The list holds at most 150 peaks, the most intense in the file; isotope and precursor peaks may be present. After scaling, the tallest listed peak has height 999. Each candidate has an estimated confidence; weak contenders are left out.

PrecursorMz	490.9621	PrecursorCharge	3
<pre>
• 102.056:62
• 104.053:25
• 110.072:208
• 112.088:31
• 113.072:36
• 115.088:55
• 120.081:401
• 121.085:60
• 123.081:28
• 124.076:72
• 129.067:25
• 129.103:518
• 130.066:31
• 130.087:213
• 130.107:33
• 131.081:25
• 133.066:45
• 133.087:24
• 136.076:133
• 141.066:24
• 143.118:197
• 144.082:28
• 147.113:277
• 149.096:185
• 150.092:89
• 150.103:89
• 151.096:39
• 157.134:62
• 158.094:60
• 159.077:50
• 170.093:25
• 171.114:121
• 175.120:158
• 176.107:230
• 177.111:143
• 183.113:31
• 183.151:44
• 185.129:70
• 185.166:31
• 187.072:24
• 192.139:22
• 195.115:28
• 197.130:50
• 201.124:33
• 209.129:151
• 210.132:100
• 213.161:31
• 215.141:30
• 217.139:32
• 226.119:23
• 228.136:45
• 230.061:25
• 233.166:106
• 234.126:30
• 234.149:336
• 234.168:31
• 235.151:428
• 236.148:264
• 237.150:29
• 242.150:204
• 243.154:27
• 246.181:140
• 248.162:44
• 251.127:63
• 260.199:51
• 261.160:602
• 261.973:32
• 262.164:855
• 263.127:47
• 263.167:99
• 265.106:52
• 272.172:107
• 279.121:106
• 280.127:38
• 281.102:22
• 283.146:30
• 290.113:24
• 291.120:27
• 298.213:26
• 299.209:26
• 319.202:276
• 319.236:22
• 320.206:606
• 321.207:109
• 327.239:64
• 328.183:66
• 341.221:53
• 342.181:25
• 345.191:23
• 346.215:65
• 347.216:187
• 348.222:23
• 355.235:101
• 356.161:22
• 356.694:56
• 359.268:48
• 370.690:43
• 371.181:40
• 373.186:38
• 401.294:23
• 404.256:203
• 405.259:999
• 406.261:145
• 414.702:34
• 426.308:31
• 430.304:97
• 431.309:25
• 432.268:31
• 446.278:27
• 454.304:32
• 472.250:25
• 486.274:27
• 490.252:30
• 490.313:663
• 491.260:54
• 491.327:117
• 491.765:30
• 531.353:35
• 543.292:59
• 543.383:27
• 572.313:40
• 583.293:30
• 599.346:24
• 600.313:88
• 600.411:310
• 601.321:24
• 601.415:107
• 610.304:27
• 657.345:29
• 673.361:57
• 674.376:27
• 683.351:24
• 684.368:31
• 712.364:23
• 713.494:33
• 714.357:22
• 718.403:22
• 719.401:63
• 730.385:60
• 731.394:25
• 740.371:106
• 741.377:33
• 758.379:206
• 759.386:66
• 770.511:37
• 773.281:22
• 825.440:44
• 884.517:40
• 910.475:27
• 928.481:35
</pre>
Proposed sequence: SRELGGTGLGLAIVK (high)
Mods: none; Molecular formula: C64H115N19O20; Precursor mass error: +5.4 ppm; Intensity explained: 20%; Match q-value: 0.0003; Protein match: histidine kinase (NITMOv2_0714, A0A0K2G890); Neutral mass: 1469.864 Da
Interpreted peaks: y1-H2O at 129.103 | y6 at 600.411 | y1 at 147.113 | y1-NH3 at 130.087 | b8 at 758.379 | y2 at 246.181 | y6 13C at 601.415 | b8-H2O at 740.371 | y4 at 430.304 | b6 at 600.313 | b8 13C at 759.386 | imm E at 102.056 | a8 at 730.385 | b5 at 543.292 | y3 at 359.268 | b8-H2O++ at 370.690 | b8-NH3++ at 371.181 | a6 at 572.313 | b3 at 373.186 | y8 at 770.511 | b10 at 928.481 | y1-H2O 13C at 130.107 | y7 at 713.494 | b8-H2O 13C at 741.377 | imm R-NH3 at 112.088 | b6-NH3 at 583.293 | y5 at 543.383 | b10-H2O at 910.475 | b4 at 486.274 | a8 13C at 731.394 | b7-H2O++ at 342.181 | y4 13C at 431.309 | b7-H2O at 683.351 | b6 13C at 601.321 | a3 at 345.191 | b3-NH3 at 356.161

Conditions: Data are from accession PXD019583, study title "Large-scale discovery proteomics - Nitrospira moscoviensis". The sample was sourced from Nitrospira moscoviensis. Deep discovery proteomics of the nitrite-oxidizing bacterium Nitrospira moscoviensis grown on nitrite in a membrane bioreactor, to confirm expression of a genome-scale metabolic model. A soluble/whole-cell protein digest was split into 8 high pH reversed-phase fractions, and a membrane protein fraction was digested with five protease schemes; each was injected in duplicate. Conditions of this sample: strain: M-1; genome: NZ_CP011801.1; material: cells; medium: NOB mineral salts medium with nitrite; setting: membrane bioreactor, steady state; extract: membrane protein fraction (DDM solubilised). Digestion protease: trypsin. The spectra were recorded on Q Exactive.